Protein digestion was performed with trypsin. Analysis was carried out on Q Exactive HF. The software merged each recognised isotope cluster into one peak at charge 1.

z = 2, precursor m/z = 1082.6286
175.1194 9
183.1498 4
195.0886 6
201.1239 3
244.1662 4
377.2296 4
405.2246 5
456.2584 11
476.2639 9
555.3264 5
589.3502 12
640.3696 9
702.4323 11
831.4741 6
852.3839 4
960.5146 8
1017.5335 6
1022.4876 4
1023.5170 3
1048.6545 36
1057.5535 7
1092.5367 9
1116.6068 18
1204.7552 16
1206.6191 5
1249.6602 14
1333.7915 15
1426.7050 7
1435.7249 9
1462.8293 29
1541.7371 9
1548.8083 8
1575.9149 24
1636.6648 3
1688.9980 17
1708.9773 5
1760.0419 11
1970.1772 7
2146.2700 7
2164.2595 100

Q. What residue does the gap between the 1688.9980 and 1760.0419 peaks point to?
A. Spacing 71.0439 -> alanine (A), residue mass 71.0371.

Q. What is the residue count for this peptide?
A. The peptide has 21 residues.

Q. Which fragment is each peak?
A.
y1	175.1194
y4	456.2584
y5	555.3264
y10	1048.6545
y12	1204.7552
y13	1333.7915
y14	1462.8293
y15	1575.9149
y16	1688.9980
y17	1760.0419
y19	1970.1772
b2	195.0886
b4	405.2246
b5	476.2639
b6	589.3502
b7	702.4323
b8	831.4741
b9	960.5146
b10	1017.5335
b11	1116.6068
a4	377.2296
precursor	2164.2595

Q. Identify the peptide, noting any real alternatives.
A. HGPIALIEEGVPVVVVVPSPR (confidence 99%)

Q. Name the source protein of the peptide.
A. Glutamine--fructose-6-phosphate aminotransferase [isomerizing] (glmS3, A0ABY3Z585), residues 507 to 527.

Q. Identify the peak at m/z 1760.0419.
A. m/z 1760.0419 is assigned as y17, that is, the last 17 residues (ALIEEGVPVVVVVPSPR), charge 1+.

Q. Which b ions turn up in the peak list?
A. b2, b4, b5, b6, b7, b8, b9, b10 and b11.

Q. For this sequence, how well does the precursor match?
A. Compared with the calculated m/z (1082.6281), the error amounts to +0.5 ppm.